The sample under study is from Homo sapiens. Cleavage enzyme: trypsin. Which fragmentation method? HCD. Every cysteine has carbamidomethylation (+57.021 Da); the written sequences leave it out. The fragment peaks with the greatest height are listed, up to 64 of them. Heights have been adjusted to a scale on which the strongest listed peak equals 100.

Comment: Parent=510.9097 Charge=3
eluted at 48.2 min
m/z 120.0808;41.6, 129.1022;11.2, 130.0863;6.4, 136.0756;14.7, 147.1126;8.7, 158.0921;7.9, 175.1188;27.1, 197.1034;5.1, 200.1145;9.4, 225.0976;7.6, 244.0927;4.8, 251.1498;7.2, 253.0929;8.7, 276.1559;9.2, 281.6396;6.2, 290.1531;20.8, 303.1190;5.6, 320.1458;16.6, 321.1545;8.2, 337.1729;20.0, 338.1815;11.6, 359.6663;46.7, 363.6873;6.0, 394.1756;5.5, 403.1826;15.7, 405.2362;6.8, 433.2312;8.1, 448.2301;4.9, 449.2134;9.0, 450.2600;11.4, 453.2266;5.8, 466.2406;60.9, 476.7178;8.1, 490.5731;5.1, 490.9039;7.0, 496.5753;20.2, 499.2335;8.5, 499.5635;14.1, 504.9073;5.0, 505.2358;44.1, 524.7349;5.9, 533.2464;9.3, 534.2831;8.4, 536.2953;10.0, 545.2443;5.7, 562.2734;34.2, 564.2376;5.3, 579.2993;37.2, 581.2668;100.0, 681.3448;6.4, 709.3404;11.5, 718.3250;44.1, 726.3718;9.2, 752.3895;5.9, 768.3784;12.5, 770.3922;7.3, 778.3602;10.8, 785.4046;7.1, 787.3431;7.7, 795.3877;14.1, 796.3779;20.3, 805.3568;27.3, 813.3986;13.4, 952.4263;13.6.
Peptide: [+43.0058]-RHLEFSHDQYR
Est. probability: 0.99
Competing matches: none
Modifications: carbamylation on the N-terminus
Chemical formula: C66H95N23O20
Calculated mass: 1529.7124 Da
Precursor error: -3.3 ppm
Source protein: N-acetylneuraminate-9-phosphate synthase (NANS, Q9NR45)
Assignments: y1 = 175.1188; y2 = 338.1815; y3 = 466.2406; y4 = 581.2668; y5 = 718.3250; y5++ = 359.6663; y6 = 805.3568; y6++ = 403.1826; y7 = 952.4263; y7++ = 476.7178; b1 = 200.1145; b2 = 337.1729; b3 = 450.2600; b4 = 579.2993; b4++ = 290.1531; b5 = 726.3718; b5++ = 363.6873; b6 = 813.3986; b8++ = 533.2464; y1-NH3 = 158.0921; y2-NH3 = 321.1545; y3-H2O = 448.2301; y3-NH3 = 449.2134; y4-NH3 = 564.2376; y6-H2O = 787.3431; y6-H2O++ = 394.1756; b2-NH3 = 320.1458; b3-NH3 = 433.2312; b4-NH3 = 562.2734; b4-NH3++ = 281.6396; b5-NH3 = 709.3404; b6-H2O = 795.3877; b6-NH3 = 796.3779; b8-NH3++ = 524.7349; a6 = 785.4046; prec-H2O+++ = 504.9073; prec-NH3+++ = 505.2358; SH-CO internal = 197.1034; SH internal = 225.0976; DQ internal = 244.0927; HL internal = 251.1498; HD internal = 253.0929; imm. F = 120.0808; imm. Y = 136.0756